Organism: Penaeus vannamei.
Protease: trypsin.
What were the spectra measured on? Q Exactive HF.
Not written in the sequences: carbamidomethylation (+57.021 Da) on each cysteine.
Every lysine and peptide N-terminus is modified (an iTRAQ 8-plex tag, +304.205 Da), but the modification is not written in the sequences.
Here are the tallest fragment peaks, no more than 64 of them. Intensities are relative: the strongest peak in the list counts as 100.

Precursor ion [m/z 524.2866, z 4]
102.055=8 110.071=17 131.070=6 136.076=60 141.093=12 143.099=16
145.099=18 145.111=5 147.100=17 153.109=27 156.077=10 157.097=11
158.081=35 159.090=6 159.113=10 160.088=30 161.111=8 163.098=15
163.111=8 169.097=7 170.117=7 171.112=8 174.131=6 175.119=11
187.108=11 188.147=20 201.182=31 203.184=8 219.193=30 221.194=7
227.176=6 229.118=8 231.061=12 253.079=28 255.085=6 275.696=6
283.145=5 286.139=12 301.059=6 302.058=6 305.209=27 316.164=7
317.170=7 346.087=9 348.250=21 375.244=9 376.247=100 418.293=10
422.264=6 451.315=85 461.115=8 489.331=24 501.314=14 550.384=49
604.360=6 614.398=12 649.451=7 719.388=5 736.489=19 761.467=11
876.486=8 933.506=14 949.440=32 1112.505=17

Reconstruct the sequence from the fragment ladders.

The precursor sits at m/z 524.2866 with charge 4+, so the neutral mass is 2093.117 Da.

y-ion series, C-terminus onward, starting at 19.018 (water plus a proton):
y1 451.315: +432.297 = K(+304.21)
y2 550.384: +99.069 = V
y3 649.451: +99.067 = V
y4 736.489: +87.038 = S
From the final y ion to the whole peptide (MH+): 1357.64 = a gap, not read here

b-ion series, N-terminus onward, starting at 1.007 (a proton):
b1 376.247: +375.240 = A with the terminal +304.21
b2 489.331: +113.084 = L/I
b3 604.360: +115.029 = D
b4 719.388: +115.028 = D
b6 949.440: +230.052 = a mass that would fit D + D
b7 1112.505: +163.065 = Y

b 1112.505 plus y 736.489 differs from the neutral mass plus two protons by 246.14 = perhaps F + V (order unknown)

Together the steps give ALDD(230.052 Da)Y(246.14 Da)SVVK, with each open stretch written as its mass. Leu and Ile weigh the same, so both are written L.

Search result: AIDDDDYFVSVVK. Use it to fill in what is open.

- DD: calculated 230.054, observed 230.052
- FV: calculated 246.137, observed 246.14
The whole peptide comes to 2093.114 Da, against 2093.117 measured.

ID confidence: 99%
Peak identities:
y1	451.315
y2	550.384
y2++	275.696
y3	649.451
y4	736.489
b1	376.247
b2	489.331
b3	604.360
b4	719.388
b6	949.440
b7	1112.505
a1	348.250
VS-CO internal	159.113
VS-H2O internal	169.097
VS internal	187.108
ID internal	229.118
DD internal	231.061
DDD internal	346.087
DDDD internal	461.115
immonium Y	136.076